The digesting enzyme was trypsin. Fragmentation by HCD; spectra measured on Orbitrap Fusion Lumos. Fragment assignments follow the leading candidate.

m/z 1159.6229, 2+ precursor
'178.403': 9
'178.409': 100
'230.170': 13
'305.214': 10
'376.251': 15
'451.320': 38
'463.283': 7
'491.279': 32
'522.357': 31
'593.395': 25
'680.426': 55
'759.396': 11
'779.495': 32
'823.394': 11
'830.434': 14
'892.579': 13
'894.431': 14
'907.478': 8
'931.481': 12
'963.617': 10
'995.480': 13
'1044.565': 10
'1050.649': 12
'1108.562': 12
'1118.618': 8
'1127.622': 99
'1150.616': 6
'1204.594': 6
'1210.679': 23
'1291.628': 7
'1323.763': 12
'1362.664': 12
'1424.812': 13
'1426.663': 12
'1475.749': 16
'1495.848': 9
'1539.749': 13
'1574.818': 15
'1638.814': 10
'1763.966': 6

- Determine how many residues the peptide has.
  It contains 18 residues.

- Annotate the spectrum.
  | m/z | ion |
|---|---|
| 451.320 | y1 |
| 522.357 | y2 |
| 593.395 | y3 |
| 680.426 | y4 |
| 779.495 | y5 |
| 892.579 | y6 |
| 963.617 | y7 |
| 1050.649 | y8 |
| 1210.679 | y9 |
| 1323.763 | y10 |
| 1424.812 | y11 |
| 1495.848 | y12 |
| 376.251 | b1 |
| 491.279 | b2 |
| 823.394 | b6 |
| 894.431 | b7 |
| 995.480 | b8 |
| 1108.562 | b9 |
| 1426.663 | b12 |
| 1539.749 | b13 |
| 1638.814 | b14 |
| 1763.966 | y16-CH4SO |
| 759.396 | b6-CH4SO |
| 830.434 | b7-CH4SO |
| 931.481 | b8-CH4SO |
| 1044.565 | b9-CH4SO |
| 1204.594 | b10-CH4SO |
| 1291.628 | b11-CH4SO |
| 1362.664 | b12-CH4SO |
| 1475.749 | b13-CH4SO |
| 1574.818 | b14-CH4SO |
| 463.283 | a2 |
| 1127.622 | p-CH4SO++ |
| 1150.616 | p-H2O++ |
| 305.214 | intact tag |

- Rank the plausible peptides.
  [+304.2071]-ADM[+15.9949]GGAATIC[+57.0215]SAIVSAAK[+304.2071] 0.99

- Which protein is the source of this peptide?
  Cytosol aminopeptidase (LAP3, P28838), residues 304 to 321.

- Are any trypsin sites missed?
  No missed cleavages.

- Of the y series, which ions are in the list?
  y1, y2, y3, y4, y5, y6, y7, y8, y9, y10, y11 and y12.

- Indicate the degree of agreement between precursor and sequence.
  Expected m/z 1159.6206; deviation +2.0 ppm.